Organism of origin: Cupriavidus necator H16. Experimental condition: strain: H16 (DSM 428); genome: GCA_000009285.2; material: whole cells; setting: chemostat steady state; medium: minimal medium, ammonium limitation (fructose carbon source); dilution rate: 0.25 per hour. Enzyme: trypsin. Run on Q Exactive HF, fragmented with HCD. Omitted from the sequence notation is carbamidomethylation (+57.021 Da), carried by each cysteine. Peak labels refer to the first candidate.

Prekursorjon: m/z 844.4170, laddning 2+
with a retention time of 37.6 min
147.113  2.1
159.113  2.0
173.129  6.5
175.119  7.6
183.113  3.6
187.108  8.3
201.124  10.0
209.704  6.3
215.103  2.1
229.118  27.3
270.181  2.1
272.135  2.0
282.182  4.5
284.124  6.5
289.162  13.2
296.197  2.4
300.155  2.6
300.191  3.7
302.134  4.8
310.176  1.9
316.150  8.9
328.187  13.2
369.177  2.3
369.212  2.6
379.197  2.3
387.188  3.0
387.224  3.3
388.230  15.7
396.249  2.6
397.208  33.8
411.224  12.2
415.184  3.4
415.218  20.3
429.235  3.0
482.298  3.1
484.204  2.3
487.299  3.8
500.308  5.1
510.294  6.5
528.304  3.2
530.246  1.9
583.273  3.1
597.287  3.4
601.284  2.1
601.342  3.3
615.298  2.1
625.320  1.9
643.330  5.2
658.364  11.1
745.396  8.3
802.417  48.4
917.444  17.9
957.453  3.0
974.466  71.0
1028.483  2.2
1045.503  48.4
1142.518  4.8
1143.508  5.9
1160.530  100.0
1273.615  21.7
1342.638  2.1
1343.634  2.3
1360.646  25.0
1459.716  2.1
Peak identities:
y_1: 175.119
y_2: 289.162
y_3: 388.230
y_4: 487.299
y_5: 601.342
y_6: 658.364
y_7: 745.396
y_8: 802.417
y_9: 917.444
y_10: 974.466
y_11: 1045.503
y_12: 1160.530
y_13: 1273.615
y_14: 1360.646
y_15: 1459.716
b_2: 229.118
b_3: 328.187
b_4: 415.218
b_5: 528.304
b_6: 643.330
y_2-17: 272.135
y_11-17: 1028.483
y_12-18: 1142.518
y_12-17: 1143.508
y_14-18: 1342.638
b_3-18: 310.176
b_4-18: 397.208
b_5-18: 510.294
b_6-18: 625.320
a_2: 201.124
a_3: 300.191
a_4: 387.224
a_5: 500.308
int(VS-28): 159.113
int(VS): 187.108
int(DV): 215.103
int(DVS-18): 284.124
int(IDA): 300.155
int(DVS): 302.134
int(SID): 316.150
int(SIDA): 387.188
y_14-18 isotope: 1343.634
Peptide call: LDVSIDAGN[Deamidated]GSGNVVNR, very strong, 99%
Mods: deamidation on N9
Molecular formula: C68H114N22O28
Monoisotopic mass: 1686.8173 Da
Precursor error: +1.3 ppm
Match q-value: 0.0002
Precursor neutral mass: 1686.819 Da
Residues whose order the peaks leave open: L1-D2